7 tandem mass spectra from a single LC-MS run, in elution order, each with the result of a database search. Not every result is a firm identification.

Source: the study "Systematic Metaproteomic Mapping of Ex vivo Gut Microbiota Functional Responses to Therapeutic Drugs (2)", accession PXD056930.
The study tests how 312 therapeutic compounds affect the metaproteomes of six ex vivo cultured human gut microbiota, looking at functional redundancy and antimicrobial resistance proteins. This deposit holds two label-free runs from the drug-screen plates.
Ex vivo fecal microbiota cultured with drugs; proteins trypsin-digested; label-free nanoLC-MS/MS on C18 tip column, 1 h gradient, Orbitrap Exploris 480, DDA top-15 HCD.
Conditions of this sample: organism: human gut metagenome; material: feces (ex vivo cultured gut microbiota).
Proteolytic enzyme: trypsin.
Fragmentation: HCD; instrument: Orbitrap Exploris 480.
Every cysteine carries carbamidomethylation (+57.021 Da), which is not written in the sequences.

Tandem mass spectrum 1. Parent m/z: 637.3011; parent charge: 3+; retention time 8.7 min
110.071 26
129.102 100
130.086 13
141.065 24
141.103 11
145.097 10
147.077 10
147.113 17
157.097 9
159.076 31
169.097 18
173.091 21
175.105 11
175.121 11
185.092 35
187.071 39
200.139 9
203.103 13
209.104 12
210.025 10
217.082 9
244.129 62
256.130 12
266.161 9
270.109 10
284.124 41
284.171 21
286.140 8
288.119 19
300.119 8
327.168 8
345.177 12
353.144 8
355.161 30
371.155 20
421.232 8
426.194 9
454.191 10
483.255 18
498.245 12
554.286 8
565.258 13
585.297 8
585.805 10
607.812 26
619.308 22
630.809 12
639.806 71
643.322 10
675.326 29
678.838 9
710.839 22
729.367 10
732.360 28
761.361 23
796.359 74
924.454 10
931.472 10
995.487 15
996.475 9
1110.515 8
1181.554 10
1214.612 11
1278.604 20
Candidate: ADTTTAAPADAKPM(+15.99)MHHK (uncertain, 50%) / ADTTTAAPADAKPMM(+15.99)HHK (uncertain, 45%)
Assigned peaks under the best match:
* 129.102 = y1-H2O
* 796.359 = y6
* 639.806 = y11++
* 244.129 = internal TAA
* 284.124 = internal PAD
* 187.071 = b2
* 185.092 = internal TT-H2O
* 159.076 = a2
* 355.161 = internal APAD
* 675.326 = y12++
* 732.360 = y6-CH4SO
* 607.812 = y11-CH4SO++
* 110.071 = immonium H
* 761.361 = y14++
* 710.839 = y13++
* 173.091 = internal TA
* 284.171 = y2
* 1278.604 = y11
* 371.155 = b4-H2O
* 288.119 = b3
* 483.255 = internal PADAK
* 169.097 = internal AP
* 147.113 = y1
* 995.487 = y8
* 203.103 = internal TT
* 130.086 = y1-NH3
* 498.245 = y8++
* 345.177 = internal TTAA
* 630.809 = y11-H2O++
* 1214.612 = y11-CH4SO
* 141.103 = internal AP-CO
* 643.322 = y12-CH4SO++
* 270.109 = b3-H2O
* 145.097 = internal TA-CO
* 729.367 = y14-CH4SO++
* 1181.554 = y10
* 924.454 = y7
* 266.161 = y2-H2O
* 217.082 = internal DT
* 200.139 = internal AK
* 421.232 = y3
* 1110.515 = y9

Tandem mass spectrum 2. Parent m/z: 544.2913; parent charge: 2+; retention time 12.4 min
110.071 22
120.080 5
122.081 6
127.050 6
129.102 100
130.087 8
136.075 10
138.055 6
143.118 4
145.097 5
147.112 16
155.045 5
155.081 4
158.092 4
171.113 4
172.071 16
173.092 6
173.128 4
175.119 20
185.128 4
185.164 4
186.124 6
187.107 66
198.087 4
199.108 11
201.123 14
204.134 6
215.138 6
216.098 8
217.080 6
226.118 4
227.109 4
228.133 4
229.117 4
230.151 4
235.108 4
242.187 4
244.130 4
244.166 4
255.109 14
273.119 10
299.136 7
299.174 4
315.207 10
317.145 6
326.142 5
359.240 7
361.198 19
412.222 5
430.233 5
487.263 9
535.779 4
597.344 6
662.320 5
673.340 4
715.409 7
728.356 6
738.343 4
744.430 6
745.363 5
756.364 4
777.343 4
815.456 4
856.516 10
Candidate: GNTATNTLKPA (secure, 99%)
Modifications: none | Cleavages seen: 5 of 10 | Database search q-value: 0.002 | Residues the ladder does not order: G1-N2, T5-L8, P10-A11
Assigned peaks:
* 187.107 = y2
* 172.071 = b2
* 255.109 = b3-H2O
* 315.207 = y3
* 273.119 = b3
* 299.136 = internal TNT-H2O
* 317.145 = internal TNT
* 744.430 = y7
* 326.142 = b4-H2O
* 155.045 = b2-NH3
* 815.456 = y8
* 535.779 = p-NH3++
* 756.364 = b8-NH3

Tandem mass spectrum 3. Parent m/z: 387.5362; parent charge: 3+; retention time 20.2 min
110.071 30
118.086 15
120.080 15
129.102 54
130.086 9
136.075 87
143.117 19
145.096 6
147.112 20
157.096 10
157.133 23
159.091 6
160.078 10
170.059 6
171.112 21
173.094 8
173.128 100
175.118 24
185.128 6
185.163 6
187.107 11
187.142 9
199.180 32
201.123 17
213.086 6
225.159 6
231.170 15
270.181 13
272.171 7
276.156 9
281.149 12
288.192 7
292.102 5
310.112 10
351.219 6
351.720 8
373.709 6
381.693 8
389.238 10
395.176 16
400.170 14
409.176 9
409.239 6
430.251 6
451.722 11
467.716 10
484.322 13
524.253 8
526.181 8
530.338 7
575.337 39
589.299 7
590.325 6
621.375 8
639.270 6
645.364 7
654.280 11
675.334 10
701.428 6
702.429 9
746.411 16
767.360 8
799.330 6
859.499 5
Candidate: IIGDHTDKYV (probable, 85%) / anything else (outside chance, 15%)
Modifications: none | Cleavages seen: 6 of 9 | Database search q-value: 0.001 | Residues the ladder does not order: G3-D4, H5-D7
Assigned peaks:
* 136.075 = immonium Y
* 199.180 = a2
* 110.071 = immonium H
* 118.086 = y1
* 281.149 = y2
* 310.112 = internal GDH
* 467.716 = y8++
* 381.693 = y6++
* 524.253 = y9++
* 409.239 = y3

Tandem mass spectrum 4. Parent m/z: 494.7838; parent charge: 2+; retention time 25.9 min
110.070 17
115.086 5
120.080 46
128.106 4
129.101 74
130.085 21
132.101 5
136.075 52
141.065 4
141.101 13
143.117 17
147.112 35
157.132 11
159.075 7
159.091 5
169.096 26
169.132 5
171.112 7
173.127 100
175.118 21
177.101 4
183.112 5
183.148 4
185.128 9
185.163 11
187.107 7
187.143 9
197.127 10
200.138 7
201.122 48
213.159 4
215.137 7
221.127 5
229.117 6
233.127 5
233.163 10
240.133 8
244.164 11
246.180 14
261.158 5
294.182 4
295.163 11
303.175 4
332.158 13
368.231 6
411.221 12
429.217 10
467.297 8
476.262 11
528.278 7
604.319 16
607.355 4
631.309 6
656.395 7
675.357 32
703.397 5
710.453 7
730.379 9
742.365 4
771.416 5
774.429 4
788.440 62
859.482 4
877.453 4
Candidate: TVLAQAMVR (secure, 99%)
Modifications: none | Cleavages seen: 5 of 8 | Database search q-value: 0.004 | Residues the ladder does not order: T1-V2, A6-V8
Assigned peaks:
* 173.127 = a2
* 788.440 = y7
* 201.122 = b2
* 675.357 = y6
* 175.118 = y1
* 604.319 = y5
* 476.262 = y4
* 183.112 = b2-H2O
* 771.416 = y7-NH3

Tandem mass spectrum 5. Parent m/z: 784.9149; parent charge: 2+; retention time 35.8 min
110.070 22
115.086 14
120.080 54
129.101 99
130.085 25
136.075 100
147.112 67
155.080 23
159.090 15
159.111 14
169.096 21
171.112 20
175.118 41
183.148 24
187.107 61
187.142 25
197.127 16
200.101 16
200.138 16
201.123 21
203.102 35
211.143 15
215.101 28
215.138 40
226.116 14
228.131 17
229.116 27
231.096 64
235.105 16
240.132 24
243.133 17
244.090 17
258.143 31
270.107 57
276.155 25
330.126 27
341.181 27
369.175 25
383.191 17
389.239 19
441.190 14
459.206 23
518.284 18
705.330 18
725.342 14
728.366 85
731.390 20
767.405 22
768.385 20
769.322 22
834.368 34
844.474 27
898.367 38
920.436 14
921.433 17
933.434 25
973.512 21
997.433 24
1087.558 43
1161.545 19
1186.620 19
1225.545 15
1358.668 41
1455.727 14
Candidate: IPGE(+14.02)ANELNVELEK (probable, 85%) / anything else (outside chance, 15%)
Modifications: methylation on E4 | Cleavages seen: 10 of 13 | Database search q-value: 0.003 | Residues the ladder does not order: G3-A5, N9-V10
Assigned peaks:
* 129.101 = y1-H2O
* 728.366 = y13++
* 147.112 = y1
* 1087.558 = y9
* 1358.668 = y12
* 258.143 = y2-H2O
* 844.474 = y7
* 276.155 = y2
* 130.085 = y1-NH3
* 369.175 = internal PGE(+14.02)A
* 183.148 = a2
* 973.512 = y8
* 731.390 = y6
* 389.239 = y3
* 518.284 = y4
* 211.143 = b2
* 725.342 = b7
* 1455.727 = y13

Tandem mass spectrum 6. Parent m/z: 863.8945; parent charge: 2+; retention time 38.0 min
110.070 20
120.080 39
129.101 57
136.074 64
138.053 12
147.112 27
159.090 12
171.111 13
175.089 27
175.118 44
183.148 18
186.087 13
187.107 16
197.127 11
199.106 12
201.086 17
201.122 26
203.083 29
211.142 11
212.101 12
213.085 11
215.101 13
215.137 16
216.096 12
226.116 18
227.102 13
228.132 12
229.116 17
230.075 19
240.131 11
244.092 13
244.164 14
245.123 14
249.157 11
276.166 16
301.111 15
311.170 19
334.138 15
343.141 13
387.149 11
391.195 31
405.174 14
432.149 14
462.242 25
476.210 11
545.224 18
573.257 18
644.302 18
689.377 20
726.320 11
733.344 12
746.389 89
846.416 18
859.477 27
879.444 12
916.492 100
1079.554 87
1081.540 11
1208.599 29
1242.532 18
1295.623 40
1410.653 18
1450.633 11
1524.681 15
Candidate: unknown

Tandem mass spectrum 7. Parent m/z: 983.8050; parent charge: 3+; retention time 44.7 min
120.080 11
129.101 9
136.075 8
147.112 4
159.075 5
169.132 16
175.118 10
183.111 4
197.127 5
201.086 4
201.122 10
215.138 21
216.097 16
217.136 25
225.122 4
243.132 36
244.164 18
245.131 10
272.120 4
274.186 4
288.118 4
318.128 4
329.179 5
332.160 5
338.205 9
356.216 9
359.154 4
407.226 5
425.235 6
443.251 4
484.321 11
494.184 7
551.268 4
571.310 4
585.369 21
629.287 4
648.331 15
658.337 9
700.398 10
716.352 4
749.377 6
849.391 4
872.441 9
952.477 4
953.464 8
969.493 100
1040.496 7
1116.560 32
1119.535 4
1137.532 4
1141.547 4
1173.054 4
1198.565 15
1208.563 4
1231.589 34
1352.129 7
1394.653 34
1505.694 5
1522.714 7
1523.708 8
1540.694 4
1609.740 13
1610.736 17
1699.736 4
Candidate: IMSAEAAAEFVKDGDN(+0.98)VGTSGFTPSGYPK with an M+2 precursor (probable, 85%) / anything else (outside chance, 15%)
Modifications: deamidation on N16 | Cleavages seen: 15 of 28 | Residues the ladder does not order: I1-M2, A4-E5, A8-K12, D13-V17, G21-F22, P24-G26
Assigned peaks:
* 1231.589 = b12-NH3
* 1394.653 = y14-H2O
* 217.136 = a2
* 244.164 = y2
* 1198.565 = y12
* 648.331 = y6
* 120.080 = immonium F
* 245.131 = b2
* 129.101 = y1-H2O
* 136.075 = immonium Y
* 953.464 = y9
* 1040.496 = y10
* 1352.129 = y27++
* 749.377 = y7
* 407.226 = y3
* 332.160 = b3
* 1141.547 = y11
* 288.118 = internal SAE
* 359.154 = internal SAEA
* 1699.736 = y17
* 147.112 = y1
* 1137.532 = y22++
* 1208.563 = y24++
* 272.120 = internal AEA
* 1173.054 = y23++